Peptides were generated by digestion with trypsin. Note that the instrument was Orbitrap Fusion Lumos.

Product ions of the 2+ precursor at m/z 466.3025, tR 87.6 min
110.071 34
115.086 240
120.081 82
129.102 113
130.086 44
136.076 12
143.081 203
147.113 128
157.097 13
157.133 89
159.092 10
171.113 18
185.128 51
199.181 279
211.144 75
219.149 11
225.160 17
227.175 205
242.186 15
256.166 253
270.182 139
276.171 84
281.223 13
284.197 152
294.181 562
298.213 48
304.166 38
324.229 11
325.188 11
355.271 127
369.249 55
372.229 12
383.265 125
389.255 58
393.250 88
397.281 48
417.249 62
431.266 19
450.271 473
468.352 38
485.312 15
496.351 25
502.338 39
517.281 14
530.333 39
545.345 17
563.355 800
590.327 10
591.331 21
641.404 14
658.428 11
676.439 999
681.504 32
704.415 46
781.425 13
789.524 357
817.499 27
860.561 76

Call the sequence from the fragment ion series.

Neutral precursor mass: 930.590 Da, from m/z 466.3025 at charge 2+.

y series (read from the C-terminus; start 19.018, water plus a proton):
y1 147.113: +128.095 = K
y2 294.181: +147.068 = F
y3 393.250: +99.069 = V
y4 450.271: +57.021 = G
y5 563.355: +113.084 = L/I
y6 676.439: +113.084 = L/I
y7 789.524: +113.085 = L/I
y8 860.561: +71.037 = A
Mass difference, last y ion to MH+: 71.04 = A

b ions read from the N-terminal end; the starting point is a proton (1.007):
b2 143.081: +142.074 = tentatively A + A
b3 256.166: +113.085 = L/I
b4 369.249: +113.083 = L/I

matched_peptide = AAILLGVFK; calculated_mass = 930.590 Da. Caveat: nothing in these steps tells L from I.

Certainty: near certain
Assignments: 147.113 = y1; 294.181 = y2; 393.250 = y3; 450.271 = y4; 563.355 = y5; 676.439 = y6; 789.524 = y7; 860.561 = y8; 143.081 = b2; 256.166 = b3; 369.249 = b4; 129.102 = y1-H2O; 130.086 = y1-NH3; 276.171 = y2-H2O; 115.086 = a2; 157.097 = int(GV); 157.133 = int(AI-CO); 171.113 = int(LG); 185.128 = int(AI); 199.181 = int(IL-CO); 227.175 = int(IL); 270.182 = int(LGV); 284.197 = int(LLG); 298.213 = int(AIL); 304.166 = int(GVF); 383.265 = int(LLGV); 397.281 = int(ILLG); 417.249 = int(LGVF); 120.081 = imm(F)